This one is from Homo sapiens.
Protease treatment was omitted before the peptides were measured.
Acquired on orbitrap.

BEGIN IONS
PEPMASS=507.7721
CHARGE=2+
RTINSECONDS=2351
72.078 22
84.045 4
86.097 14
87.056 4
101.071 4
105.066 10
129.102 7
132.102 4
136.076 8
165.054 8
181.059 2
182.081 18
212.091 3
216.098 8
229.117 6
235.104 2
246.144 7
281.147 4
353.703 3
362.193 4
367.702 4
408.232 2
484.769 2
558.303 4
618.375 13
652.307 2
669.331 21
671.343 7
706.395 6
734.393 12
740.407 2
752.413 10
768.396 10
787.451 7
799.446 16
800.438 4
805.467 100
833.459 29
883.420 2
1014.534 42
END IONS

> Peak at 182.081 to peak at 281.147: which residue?
A residue mass of 99.068, that of valine (V), matches the observed gap of 99.066.

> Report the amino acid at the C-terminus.
Tyrosine, symbol Y.

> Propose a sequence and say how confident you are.
SQKRSFVY
ID confidence: very strong, 98%

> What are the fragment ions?
72.08 = V immonium | 84.05 = Q-NH3 immonium | 101.07 = Q immonium | 136.08 = Y immonium | 182.08 = y1 | 216.10 = b2 | 281.15 = y2 | 367.70 = b6++ | 408.23 = b7-H2O++ | 671.34 = y5 | 706.40 = a6 | 734.39 = b6 | 799.45 = y6 | 805.47 = a7 | 833.46 = b7 | 1014.53 = precursor

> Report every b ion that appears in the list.
b2, b6 and b7.